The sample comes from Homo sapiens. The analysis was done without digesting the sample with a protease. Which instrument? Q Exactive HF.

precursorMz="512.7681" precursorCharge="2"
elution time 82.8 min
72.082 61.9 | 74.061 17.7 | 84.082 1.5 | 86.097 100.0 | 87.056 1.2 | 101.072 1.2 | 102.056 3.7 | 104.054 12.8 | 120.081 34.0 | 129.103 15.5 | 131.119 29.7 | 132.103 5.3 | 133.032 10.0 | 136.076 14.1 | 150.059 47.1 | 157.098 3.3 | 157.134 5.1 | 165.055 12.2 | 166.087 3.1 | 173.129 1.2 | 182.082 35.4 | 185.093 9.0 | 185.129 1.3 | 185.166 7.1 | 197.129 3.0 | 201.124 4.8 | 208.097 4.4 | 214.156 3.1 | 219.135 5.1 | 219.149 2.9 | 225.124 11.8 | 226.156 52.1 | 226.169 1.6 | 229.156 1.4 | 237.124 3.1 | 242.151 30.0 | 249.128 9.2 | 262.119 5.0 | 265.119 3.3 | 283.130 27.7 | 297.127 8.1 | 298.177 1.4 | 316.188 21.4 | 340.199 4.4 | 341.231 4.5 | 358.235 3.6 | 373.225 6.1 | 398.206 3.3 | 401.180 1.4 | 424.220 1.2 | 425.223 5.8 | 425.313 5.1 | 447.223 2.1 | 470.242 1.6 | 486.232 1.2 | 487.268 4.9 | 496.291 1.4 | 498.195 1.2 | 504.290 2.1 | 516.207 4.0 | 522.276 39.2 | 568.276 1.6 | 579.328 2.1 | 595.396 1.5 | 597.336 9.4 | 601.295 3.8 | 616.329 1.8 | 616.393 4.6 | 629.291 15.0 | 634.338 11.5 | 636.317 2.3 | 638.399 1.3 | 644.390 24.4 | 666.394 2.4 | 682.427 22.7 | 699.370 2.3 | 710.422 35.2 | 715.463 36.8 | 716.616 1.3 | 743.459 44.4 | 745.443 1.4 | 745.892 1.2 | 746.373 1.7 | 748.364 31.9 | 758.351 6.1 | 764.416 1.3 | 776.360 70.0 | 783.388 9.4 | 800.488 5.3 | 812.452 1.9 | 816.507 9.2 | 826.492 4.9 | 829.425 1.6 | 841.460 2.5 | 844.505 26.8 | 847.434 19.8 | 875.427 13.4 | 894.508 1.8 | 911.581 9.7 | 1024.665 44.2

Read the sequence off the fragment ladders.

In neutral form, the 2+ precursor at m/z 512.7681 has a mass of 1023.522 Da.

y ladder, read from the C-terminal end, beginning with water plus a proton (19.018):
y1 150.059: +131.041 = M
y2 297.127: +147.068 = F
y3 425.223: +128.096 = K
y4 522.276: +97.053 = P
y5 636.317: +114.041 = N
y6 783.388: +147.071 = F
From the last y ion to the whole peptide (MH+): 241.14 = a gap that fits L/I + Q (order open)

Reading, N- to C-terminus: [gap 241.14]FNPKFM (unresolved stretches are given as masses).

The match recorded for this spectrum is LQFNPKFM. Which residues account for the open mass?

LQ weighs 241.143, for the gap of 241.14.
The peptide's calculated mass is 1023.521 Da.

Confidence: 0.99
Explained peaks: 84.08 (imm K-NH3), 86.10 (imm L/I), 87.06 (imm N), 101.07 (imm Q), 104.05 (imm M), 120.08 (imm F), 150.06 (y1), 214.16 (a2), 225.12 (b2-NH3), 242.15 (b2), 297.13 (y2), 340.20 (int. NPK), 373.23 (int. PKF), 425.22 (y3), 486.23 (b4-NH3), 487.27 (int. FNPK), 522.28 (y4), 636.32 (y5), 783.39 (y6)
Probably co-isolated: RLPETLPSL/2 at m/z 513.30, with 132.10 (y1), 219.14 (y2), 316.19 (y3), 496.29 (b4), 597.34 (b5), 710.42 (b6), 894.51 (b8)